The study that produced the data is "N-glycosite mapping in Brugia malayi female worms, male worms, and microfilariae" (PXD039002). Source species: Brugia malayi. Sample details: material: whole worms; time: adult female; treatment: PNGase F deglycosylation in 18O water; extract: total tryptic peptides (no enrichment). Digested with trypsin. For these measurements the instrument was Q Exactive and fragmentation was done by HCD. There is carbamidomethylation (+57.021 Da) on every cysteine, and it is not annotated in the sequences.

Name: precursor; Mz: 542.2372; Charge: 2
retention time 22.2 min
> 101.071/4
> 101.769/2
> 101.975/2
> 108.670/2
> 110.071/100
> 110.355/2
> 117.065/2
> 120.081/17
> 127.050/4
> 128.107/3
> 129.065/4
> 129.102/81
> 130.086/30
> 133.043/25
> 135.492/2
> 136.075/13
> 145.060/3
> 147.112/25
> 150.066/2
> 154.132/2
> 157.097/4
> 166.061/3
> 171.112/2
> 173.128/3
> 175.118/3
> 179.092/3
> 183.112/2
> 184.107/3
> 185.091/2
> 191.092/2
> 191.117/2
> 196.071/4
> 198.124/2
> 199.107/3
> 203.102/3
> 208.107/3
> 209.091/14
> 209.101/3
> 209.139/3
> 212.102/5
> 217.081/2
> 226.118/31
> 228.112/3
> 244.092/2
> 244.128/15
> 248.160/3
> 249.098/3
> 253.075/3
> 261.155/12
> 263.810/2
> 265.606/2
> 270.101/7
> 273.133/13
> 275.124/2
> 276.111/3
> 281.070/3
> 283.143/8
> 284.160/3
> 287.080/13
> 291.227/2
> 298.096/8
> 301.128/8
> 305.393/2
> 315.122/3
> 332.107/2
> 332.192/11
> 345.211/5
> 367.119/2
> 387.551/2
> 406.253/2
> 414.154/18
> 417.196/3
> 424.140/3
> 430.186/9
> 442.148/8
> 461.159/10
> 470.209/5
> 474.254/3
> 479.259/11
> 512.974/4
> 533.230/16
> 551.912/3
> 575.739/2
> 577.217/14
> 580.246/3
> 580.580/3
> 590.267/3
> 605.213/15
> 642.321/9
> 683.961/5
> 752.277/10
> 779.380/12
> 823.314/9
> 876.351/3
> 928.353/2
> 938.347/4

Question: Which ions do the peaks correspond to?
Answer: 147.112 -> y1; 261.155 -> y2; 332.192 -> y3; 479.259 -> y4; 642.321 -> y5; 779.380 -> y6; 470.209 -> y7(2+); 145.060 -> b2; 442.148 -> b4; 605.213 -> b5; 752.277 -> b6; 823.314 -> b7; 129.102 -> y1-H2O; 130.086 -> y1-NH3; 244.128 -> y2-NH3; 127.050 -> b2-H2O; 287.080 -> b3-H2O; 424.140 -> b4-H2O; 117.065 -> a2; 414.154 -> a4; 577.217 -> a5; 533.230 -> precursor-H2O(2+); 270.101 -> internal CH-CO; 273.133 -> internal HY-CO; 298.096 -> internal CH; 301.128 -> internal HY; 461.159 -> internal CHY; 110.071 -> imm. H; 120.081 -> imm. F; 133.043 -> imm. C(cam); 136.075 -> imm. Y

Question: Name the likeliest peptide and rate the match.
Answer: GSCHYFANK - very high, 99%

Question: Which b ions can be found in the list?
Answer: b2, b4, b5, b6 and b7.

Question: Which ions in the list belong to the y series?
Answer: y1, y2, y3, y4, y5, y6 and y7.